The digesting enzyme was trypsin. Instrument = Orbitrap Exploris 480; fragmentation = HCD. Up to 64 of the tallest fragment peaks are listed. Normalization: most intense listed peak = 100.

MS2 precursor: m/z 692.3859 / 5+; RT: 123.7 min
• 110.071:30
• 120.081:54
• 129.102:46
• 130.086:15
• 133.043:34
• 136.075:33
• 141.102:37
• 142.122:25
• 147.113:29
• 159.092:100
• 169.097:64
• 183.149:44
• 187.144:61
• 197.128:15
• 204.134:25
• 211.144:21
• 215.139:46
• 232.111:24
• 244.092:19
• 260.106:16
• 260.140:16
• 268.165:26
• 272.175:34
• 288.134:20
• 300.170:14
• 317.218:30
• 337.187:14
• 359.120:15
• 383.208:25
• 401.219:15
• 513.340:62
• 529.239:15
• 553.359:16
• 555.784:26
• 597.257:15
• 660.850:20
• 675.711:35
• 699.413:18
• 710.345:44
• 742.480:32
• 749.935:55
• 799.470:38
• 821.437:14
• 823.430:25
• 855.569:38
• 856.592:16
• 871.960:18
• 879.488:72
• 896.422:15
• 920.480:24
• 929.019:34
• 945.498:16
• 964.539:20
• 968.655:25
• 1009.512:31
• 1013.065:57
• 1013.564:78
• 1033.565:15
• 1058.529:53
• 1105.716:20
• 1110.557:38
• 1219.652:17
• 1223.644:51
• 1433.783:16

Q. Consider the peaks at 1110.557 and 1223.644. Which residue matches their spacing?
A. The spacing of 113.087 matches leucine or isoleucine (L/I), whose residue mass is 113.084.

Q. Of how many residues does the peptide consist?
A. Its length is 31 residues.

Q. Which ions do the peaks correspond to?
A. 147.113 is y1+ | 204.134 is y2+ | 317.218 is y3+ | 513.340 is y5+ | 742.480 is y7+ | 855.569 is y8+ | 968.655 is y9+ | 1105.716 is y10+ | 553.359 is y10++ | 699.413 is y12++ | 749.935 is y13++ | 799.470 is y14++ | 879.488 is y15++ | 929.019 is y16++ | 964.539 is y17++ | 1013.065 is y18++ | 675.711 is y18+++ | 215.139 is b2+ | 401.219 is b3+ | 1110.557 is b10+ | 555.784 is b10++ | 1223.644 is b11+ | 660.850 is b12++ | 1433.783 is b13+ | 129.102 is y1-H2O+ | 130.086 is y1-NH3+ | 197.128 is b2-H2O+ | 383.208 is b3-H2O+ | 187.144 is a2+ | 141.102 is PA-CO internal | 169.097 is PA internal | 183.149 is LP-CO internal | 211.144 is LP internal | 232.111 is VC(+57.02)-CO internal | 260.106 is VC(+57.02) internal | 260.140 is TW-CO internal | 268.165 is PAV internal | 272.175 is WL-CO internal | 288.134 is TW internal | 300.170 is WL internal | 110.071 is imm H | 133.043 is imm C(cam) | 136.075 is imm Y | 159.092 is imm W | 1013.564 is y18++ isotope

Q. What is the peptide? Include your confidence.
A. ITWLAESTHALPIPAVC(+57.02)VTYEHLITKPVLGK - 0.99

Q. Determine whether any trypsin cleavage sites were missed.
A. The peptide contains none.